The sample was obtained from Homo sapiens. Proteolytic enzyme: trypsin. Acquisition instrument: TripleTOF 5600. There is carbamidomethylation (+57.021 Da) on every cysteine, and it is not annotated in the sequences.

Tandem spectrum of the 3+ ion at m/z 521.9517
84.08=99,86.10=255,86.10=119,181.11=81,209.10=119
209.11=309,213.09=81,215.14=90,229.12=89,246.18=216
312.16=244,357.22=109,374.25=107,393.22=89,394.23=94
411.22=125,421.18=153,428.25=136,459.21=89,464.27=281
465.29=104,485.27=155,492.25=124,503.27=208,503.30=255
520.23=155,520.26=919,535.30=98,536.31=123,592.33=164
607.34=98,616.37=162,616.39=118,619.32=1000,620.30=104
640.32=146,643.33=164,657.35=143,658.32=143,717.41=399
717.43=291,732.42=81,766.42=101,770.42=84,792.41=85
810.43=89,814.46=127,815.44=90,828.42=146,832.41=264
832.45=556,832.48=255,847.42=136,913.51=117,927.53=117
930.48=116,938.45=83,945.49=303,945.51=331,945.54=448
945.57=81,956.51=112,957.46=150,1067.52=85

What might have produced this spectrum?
{"HAPDVVLDTLEQVK": 0.99}

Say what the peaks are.
y2 at 246.18; y4 at 503.27; y5 at 616.37; y6 at 717.41; y7 at 832.45; y8 at 945.51; b4 at 421.18; b5 at 520.26; b6 at 619.32; b7 at 732.42; b8 at 847.42; y4-H2O at 485.27; y8-H2O at 927.53; b9-H2O at 930.48; a2 at 181.11; internal PD at 213.09; internal LD at 229.12; internal PDV at 312.16; internal PDVV at 411.22; Imm-L/I at 86.10